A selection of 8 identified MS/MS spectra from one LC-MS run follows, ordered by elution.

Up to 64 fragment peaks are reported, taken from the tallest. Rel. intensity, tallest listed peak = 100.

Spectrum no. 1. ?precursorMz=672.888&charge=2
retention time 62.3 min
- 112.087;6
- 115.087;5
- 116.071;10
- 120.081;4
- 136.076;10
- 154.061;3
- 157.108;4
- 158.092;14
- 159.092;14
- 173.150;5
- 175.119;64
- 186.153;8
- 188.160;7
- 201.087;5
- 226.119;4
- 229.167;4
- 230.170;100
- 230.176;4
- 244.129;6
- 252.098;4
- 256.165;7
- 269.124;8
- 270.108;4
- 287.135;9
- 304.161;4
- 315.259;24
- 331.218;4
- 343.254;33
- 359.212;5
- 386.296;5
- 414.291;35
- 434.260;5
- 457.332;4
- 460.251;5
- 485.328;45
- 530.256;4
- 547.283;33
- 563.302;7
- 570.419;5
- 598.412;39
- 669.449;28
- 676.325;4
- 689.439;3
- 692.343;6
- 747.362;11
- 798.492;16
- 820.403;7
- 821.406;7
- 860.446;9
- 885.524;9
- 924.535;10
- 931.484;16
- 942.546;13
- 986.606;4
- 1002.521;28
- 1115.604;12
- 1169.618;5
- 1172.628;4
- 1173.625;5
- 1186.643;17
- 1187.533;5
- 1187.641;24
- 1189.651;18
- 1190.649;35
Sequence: (+229.16)-LAAIAESGVER - 99%
Modifications: a TMT 6/10/11-plex tag on the N-terminus | Intensity explained: 69% | Organism: Homo sapiens | Measured neutral mass: 1343.761 Da
Ion assignments: 230.17 is whole tag, 175.12 is y1, 485.33 is b3, 598.41 is b4, 414.29 is b2, 343.25 is b1, 547.28 is y5, 669.45 is b5, 1002.52 is y10, 315.26 is a1, 798.49 is b6, 931.48 is y9, 158.09 is y1-NH3, 942.55 is b8, 747.36 is y7, 924.54 is b8-H2O, 287.14 is y2-NH3, 860.45 is y8, 885.52 is b7, 256.17 is internal AAI, 112.09 is imm(R-NH3), 244.13 is internal SGV, 201.09 is internal AE, 460.25 is y4, 386.30 is a2, 570.42 is a4, 226.12 is internal SGV-H2O, 457.33 is a3, 676.33 is y6, 304.16 is y2, 157.11 is y1-H2O, 530.26 is y5-NH3

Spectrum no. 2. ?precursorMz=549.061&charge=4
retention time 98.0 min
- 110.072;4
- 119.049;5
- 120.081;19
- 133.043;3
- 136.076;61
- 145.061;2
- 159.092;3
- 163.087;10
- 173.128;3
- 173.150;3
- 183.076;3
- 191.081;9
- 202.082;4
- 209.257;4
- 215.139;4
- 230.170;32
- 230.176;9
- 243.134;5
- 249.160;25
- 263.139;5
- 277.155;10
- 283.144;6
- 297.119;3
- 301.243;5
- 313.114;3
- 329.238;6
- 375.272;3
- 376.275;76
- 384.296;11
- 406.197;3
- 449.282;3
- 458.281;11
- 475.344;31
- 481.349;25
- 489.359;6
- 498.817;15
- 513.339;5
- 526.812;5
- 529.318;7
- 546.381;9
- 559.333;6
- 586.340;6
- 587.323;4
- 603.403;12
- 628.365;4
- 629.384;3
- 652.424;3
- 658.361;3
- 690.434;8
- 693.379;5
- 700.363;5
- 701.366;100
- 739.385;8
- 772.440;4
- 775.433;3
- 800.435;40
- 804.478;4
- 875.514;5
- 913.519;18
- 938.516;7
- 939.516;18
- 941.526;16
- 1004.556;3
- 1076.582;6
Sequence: (+229.16)-VEAGDVIYIEANSGAVK(+229.16) - 99%
Modifications: a TMT 6/10/11-plex tag on the N-terminus and a TMT 6/10/11-plex tag on K17 | Intensity explained: 67% | Organism: Homo sapiens | Measured neutral mass: 2192.215 Da
Ion assignments: 701.37 is b5, 376.28 is y1, 136.08 is imm(Y), 800.44 is b6, 230.17 is whole tag, 475.34 is y2, 249.16 is internal IY-CO, 913.52 is b7, 603.40 is y4, 458.28 is b2, 277.16 is internal IY, 546.38 is y3, 690.43 is y5, 529.32 is b3, 329.24 is b1, 586.34 is b4, 1076.58 is b8, 243.13 is internal IE, 301.24 is a1, 875.51 is y7, 772.44 is a6, 215.14 is internal IE-CO, 804.48 is y6, 202.08 is internal NS, 1004.56 is y8, 406.20 is internal YIE, 145.06 is internal SG

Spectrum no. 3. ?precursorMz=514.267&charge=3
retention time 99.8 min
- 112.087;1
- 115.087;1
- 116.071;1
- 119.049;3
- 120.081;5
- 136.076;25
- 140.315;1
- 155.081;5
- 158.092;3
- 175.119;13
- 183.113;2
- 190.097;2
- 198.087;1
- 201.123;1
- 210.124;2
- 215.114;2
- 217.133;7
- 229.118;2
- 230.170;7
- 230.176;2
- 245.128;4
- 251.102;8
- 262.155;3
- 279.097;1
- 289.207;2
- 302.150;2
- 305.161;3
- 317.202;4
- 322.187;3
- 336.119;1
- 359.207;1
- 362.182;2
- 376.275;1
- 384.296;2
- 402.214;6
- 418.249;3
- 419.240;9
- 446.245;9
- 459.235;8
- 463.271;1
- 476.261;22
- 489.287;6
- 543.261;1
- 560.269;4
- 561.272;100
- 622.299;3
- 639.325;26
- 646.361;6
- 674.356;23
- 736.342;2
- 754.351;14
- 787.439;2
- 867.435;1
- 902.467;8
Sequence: (+229.16)-SEDLLDYGPFR - 99%
Modifications: a TMT 6/10/11-plex tag on the N-terminus | Intensity explained: 90% | Organism: Homo sapiens | Measured neutral mass: 1539.779 Da
Ion assignments: 561.27 is b3, 639.33 is y5, 136.08 is imm(Y), 674.36 is b4, 476.26 is y4, 754.35 is y6, 175.12 is y1, 446.25 is b2, 419.24 is y3, 902.47 is b6, 459.24 is y4-NH3, 251.10 is internal DY-CO, 230.17 is whole tag, 217.13 is internal PF-CO, 402.21 is y3-NH3, 646.36 is a4, 155.08 is internal GP, 120.08 is imm(F), 317.20 is b1, 245.13 is internal PF, 158.09 is y1-NH3, 622.30 is y5-NH3, 305.16 is y2-NH3, 322.19 is y2, 418.25 is a2, 210.12 is y3^2, 787.44 is b5, 302.15 is internal GPF, 736.34 is y6-H2O, 229.12 is internal DL, 289.21 is a1, 867.44 is y7, 543.26 is b3-H2O, 112.09 is imm(R-NH3), 279.10 is internal DY, 201.12 is internal DL-CO, 336.12 is internal DYG

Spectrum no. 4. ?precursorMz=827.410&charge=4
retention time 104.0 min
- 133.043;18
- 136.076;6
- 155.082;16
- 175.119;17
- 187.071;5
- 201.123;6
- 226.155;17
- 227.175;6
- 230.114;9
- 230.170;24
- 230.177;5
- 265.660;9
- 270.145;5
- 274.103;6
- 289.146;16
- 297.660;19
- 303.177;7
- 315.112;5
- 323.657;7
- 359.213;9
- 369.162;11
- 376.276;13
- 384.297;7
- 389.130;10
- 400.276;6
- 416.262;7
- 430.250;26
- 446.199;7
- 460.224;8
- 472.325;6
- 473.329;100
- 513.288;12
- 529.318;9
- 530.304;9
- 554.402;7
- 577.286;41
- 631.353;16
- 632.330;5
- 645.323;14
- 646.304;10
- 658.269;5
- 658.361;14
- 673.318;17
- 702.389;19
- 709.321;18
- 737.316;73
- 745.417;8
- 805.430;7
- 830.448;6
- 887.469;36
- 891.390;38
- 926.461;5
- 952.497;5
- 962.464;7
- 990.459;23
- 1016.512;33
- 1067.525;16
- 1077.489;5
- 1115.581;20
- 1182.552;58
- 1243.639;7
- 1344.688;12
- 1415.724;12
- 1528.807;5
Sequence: (+229.16)-EAM(+15.99)C(+57.02)PGVSGEDSSLLLATQVEGQATNLQR - 99%
Modifications: a TMT 6/10/11-plex tag on the N-terminus, oxidation on M3 and carbamidomethylation on C4 | Intensity explained: 59% | Organism: Homo sapiens | Measured neutral mass: 3305.611 Da
Ion assignments: 737.32 is b4, 577.29 is b3, 891.39 is b6, 887.47 is y8, 1016.51 is y9, 430.25 is b2, 230.17 is whole tag, 990.46 is b7, 1115.58 is y10, 702.39 is y6, 133.04 is imm(C(cam)), 709.32 is a4, 673.32 is b4-CH4SO, 175.12 is y1, 155.08 is internal PG, 631.35 is y5, 513.29 is b3-CH4SO, 1344.69 is y12, 1415.72 is y13, 389.13 is internal SGED, 359.21 is b1, 530.30 is y4, 230.11 is internal TQ, 303.18 is y2, 1243.64 is y11, 962.46 is a7, 416.26 is y3, 830.45 is y7, 274.10 is internal SGE, 201.12 is internal SL, 227.18 is internal LL, 1077.49 is b8, 315.11 is internal C(+57.02)PG, 1528.81 is y14, 187.07 is internal GE, 926.46 is b7-CH4SO

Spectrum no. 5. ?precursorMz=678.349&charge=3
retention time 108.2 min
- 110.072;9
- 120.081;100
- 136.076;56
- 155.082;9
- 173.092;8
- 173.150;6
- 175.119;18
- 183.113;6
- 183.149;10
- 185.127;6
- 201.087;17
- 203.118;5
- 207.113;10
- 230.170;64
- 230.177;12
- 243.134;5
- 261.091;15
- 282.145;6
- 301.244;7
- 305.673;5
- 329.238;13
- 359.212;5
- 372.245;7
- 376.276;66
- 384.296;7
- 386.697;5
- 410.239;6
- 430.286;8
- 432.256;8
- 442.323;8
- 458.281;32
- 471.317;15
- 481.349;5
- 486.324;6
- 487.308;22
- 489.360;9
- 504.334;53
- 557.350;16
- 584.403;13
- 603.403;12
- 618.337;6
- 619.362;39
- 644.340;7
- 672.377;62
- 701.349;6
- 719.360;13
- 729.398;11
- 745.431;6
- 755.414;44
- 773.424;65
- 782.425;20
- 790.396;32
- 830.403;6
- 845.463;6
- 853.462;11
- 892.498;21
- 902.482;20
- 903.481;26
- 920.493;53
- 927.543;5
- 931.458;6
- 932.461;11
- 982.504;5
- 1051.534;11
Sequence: (+229.16)-VEVDTFMEAYDQK(+229.16) - 99%
Modifications: a TMT 6/10/11-plex tag on the N-terminus and a TMT 6/10/11-plex tag on K13 | Intensity explained: 71% | Organism: Homo sapiens | Measured neutral mass: 2032.025 Da
Ion assignments: 120.08 is imm(F), 376.28 is y1, 773.42 is b5, 230.17 is whole tag, 672.38 is b4, 136.08 is imm(Y), 920.49 is b6, 504.33 is y2, 755.41 is b5-H2O, 619.36 is y3, 458.28 is b2, 487.31 is y2-NH3, 892.50 is a6, 902.48 is b6-H2O, 782.43 is y4, 201.09 is internal EA, 557.35 is b3, 261.09 is internal ME, 329.24 is b1, 853.46 is y5, 1051.53 is b7, 430.29 is a2, 173.09 is internal EA-CO, 301.24 is a1, 745.43 is a5, 486.32 is y2-H2O, 982.50 is y6

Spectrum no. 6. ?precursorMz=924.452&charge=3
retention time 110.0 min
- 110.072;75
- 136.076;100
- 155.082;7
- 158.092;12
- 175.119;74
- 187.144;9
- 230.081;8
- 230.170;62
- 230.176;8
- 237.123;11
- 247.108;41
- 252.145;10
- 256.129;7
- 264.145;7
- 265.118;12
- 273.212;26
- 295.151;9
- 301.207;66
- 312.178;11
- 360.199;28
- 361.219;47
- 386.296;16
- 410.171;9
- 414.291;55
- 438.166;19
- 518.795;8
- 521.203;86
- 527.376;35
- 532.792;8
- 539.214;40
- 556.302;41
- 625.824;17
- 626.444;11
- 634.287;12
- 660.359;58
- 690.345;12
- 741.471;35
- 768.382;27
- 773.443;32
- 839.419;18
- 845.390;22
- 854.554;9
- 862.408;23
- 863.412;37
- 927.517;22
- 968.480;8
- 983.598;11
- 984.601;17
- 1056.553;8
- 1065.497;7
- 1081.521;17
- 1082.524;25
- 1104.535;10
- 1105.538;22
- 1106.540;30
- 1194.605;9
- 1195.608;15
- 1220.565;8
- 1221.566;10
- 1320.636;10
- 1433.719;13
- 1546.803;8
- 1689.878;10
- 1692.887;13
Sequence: (+229.16)-LAMDLPGHADEVYAVDWSPDGQR - 90%
Modifications: a TMT 6/10/11-plex tag on the N-terminus | Intensity explained: 39% | Organism: Homo sapiens | Measured neutral mass: 2770.334 Da
Ion assignments: 136.08 is imm(Y), 110.07 is imm(H), 175.12 is y1, 230.17 is whole tag, 660.36 is b4, 414.29 is b2, 773.44 is b5, 360.20 is y3, 845.39 is y7, 927.52 is b7, 625.82 is b10^2, 386.30 is a2, 690.35 is b11^2, 158.09 is y1-NH3, 532.79 is b8^2
Probable second peptide in the scan: (+229.16)-AILVDLEPGTMDSVR/2 at m/z 923.00, with 361.22 is y3, 527.38 is b3, 626.44 is b4, 741.47 is b5, 854.55 is b6, 862.41 is y8, 983.60 is b7, 1104.54 is y10

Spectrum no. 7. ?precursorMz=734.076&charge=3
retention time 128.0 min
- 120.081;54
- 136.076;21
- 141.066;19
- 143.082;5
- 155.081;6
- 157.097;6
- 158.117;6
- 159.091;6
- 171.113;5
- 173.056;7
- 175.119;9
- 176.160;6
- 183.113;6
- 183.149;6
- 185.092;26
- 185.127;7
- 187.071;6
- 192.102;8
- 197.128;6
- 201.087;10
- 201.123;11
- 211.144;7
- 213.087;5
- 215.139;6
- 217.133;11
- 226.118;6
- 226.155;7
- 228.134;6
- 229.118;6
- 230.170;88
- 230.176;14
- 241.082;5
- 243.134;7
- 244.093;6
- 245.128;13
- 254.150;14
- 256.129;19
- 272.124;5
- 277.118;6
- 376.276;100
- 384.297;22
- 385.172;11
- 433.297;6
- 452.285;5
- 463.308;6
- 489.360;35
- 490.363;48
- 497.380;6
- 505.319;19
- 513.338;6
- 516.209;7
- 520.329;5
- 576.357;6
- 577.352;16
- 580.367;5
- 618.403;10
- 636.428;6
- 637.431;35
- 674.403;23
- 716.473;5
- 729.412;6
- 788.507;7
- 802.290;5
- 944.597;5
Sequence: (+42.01)-AAAEVADTQLMLGVGLIEK(+229.16) - 90%
Modifications: acetylation on the N-terminus and a TMT 6/10/11-plex tag on K19 | Intensity explained: 35% | Organism: Homo sapiens | Measured neutral mass: 2199.206 Da
Ion assignments: 376.28 is y1, 230.17 is whole tag, 185.09 is b2, 505.32 is y2, 256.13 is b3, 385.17 is b4, 618.40 is y3, 788.51 is y5, 157.10 is a2, 228.13 is a3, 272.12 is internal AAE, 944.60 is y7

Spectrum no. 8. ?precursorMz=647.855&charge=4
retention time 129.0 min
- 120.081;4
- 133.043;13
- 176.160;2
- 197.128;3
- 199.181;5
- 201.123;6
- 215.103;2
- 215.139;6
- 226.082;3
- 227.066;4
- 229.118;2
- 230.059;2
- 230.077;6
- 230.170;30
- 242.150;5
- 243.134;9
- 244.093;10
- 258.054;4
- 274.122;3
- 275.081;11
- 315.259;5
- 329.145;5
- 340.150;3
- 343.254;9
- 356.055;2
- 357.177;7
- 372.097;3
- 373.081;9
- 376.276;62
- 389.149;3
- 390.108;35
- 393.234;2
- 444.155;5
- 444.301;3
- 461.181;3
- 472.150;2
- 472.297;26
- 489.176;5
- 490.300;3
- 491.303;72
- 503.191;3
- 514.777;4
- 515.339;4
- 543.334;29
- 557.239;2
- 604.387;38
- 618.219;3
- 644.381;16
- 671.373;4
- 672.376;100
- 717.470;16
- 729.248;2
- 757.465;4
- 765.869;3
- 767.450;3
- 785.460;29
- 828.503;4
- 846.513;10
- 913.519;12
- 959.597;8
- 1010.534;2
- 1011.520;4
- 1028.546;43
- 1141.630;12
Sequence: (+229.16)-IEAELQDIC(+57.02)NDVLELLDK(+229.16) - 99%
Modifications: a TMT 6/10/11-plex tag on the N-terminus, carbamidomethylation on C9 and a TMT 6/10/11-plex tag on K18 | Intensity explained: 89% | Organism: Homo sapiens | Measured neutral mass: 2587.391 Da
Ion assignments: 672.38 is b4, 491.30 is y2, 376.28 is y1, 1028.55 is b7, 604.39 is y3, 390.11 is internal C(+57.02)ND, 230.17 is whole tag, 543.33 is b3, 785.46 is b5, 472.30 is b2, 717.47 is y4, 644.38 is a4, 133.04 is imm(C(cam)), 1141.63 is b8, 913.52 is b6, 275.08 is internal C(+57.02)N, 244.09 is internal QD, 846.51 is y5, 243.13 is internal EL, 343.25 is b1, 959.60 is y6, 357.18 is internal LQD, 215.14 is internal EL-CO, 201.12 is internal DI-CO, 230.08 is internal ND, 329.15 is internal NDV, 242.15 is internal LQ, 489.18 is internal C(+57.02)NDV, 315.26 is a1, 515.34 is a3, 1011.52 is b7-NH3, 757.47 is a5, 828.50 is y5-H2O, 503.19 is internal DIC(+57.02)N, 444.30 is a2, 274.12 is internal IC(+57.02), 767.45 is b5-H2O, 389.15 is internal DIC(+57.02), 215.10 is internal DV, 1010.53 is b7-H2O, 229.12 is internal DI

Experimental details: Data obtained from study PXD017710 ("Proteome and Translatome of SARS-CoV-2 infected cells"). Sample: Homo sapiens. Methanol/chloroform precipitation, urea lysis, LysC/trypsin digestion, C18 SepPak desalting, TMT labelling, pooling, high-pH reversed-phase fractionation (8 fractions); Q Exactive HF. Experimental condition: run type: fraction series; material: cells; fraction: 3. Proteins were cut into peptides with trypsin. Spectra from Q Exactive HF, fragmentation method HCD.